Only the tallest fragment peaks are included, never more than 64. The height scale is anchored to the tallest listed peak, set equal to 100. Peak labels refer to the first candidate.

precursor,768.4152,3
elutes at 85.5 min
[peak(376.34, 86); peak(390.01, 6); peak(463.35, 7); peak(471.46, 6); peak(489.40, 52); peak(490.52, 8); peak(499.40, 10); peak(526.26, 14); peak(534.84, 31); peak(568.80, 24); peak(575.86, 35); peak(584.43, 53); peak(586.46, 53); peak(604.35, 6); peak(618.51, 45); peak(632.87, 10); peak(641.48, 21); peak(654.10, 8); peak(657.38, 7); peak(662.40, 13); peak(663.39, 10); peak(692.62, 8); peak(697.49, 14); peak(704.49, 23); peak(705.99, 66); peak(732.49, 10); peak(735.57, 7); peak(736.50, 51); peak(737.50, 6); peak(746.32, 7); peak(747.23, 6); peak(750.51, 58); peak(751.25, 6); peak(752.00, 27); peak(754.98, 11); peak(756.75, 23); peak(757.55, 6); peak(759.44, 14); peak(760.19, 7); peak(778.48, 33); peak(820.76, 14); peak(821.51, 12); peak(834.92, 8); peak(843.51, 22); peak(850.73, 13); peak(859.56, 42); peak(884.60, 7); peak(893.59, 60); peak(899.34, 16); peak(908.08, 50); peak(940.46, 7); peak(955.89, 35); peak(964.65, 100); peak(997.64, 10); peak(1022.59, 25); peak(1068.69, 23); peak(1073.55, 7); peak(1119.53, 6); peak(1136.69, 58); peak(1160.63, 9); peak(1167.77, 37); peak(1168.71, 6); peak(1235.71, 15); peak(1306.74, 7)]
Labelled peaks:
m/z 376.34: y1 +K(+229.16)
m/z 489.40: y2 +L
m/z 618.51: y3 +E
m/z 778.48: y4 +C(+57.02)
m/z 390.01: y4++
m/z 893.59: y5 +D
m/z 1022.59: y6 +E
m/z 1136.69: y7 +N
m/z 568.80: y7++
m/z 1235.71: y8 +V
m/z 1306.74: y9 +A
m/z 654.10: y9++
m/z 859.56: y13++
m/z 692.62: y14+++ +K(+229.16)
m/z 586.46: b3 +DLK(+229.16)
m/z 884.60: b6 +PSN
m/z 997.64: b7 +L
m/z 499.40: b7++
m/z 1068.69: b8 +A
m/z 534.84: b8++
m/z 1167.77: b9 +V
m/z 584.43: b9++
m/z 641.48: b10++ +N
m/z 705.99: b11++ +E
m/z 843.51: b13++ +DC(+57.02)
m/z 908.08: b14++ +E
m/z 964.65: b15++ +L
m/z 471.46: y2-H2O
m/z 1119.53: y7-NH3
m/z 850.73: y13-H2O++
m/z 490.52: y2 13C
m/z 1168.71: b9 13C
First choice: DLK(+229.16)PSNLAVNEDC(+57.02)ELK(+229.16)
Conf.: 99%
Modified residues: a TMT 6/10/11-plex tag on K3, carbamidomethylation on C13 and a TMT 6/10/11-plex tag on K16; Intensity explained: 67%; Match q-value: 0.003; Protein: Mitogen-activated protein kinase 14 (MAPK14, Q16539); Protein positions: 150-165; Order not fixed by the main ion series: D1-L2, P4-N6

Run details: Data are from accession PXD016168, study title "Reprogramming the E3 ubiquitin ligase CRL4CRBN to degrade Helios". Biological source: Homo sapiens. The sample: run type: fraction series; strain: Jurkat; material: cells; health: T-cell acute lymphoblastic leukemia cell line; time: 4 hours; tmt channels: vehicle (DMSO) x3, ALV1 1 µM, ALV2 1 µM; fraction: 15. The protease here was trypsin. Instrument used: Orbitrap Fusion Lumos. Fragmentation used: CID. Fragment tolerance: 0.5 m/z.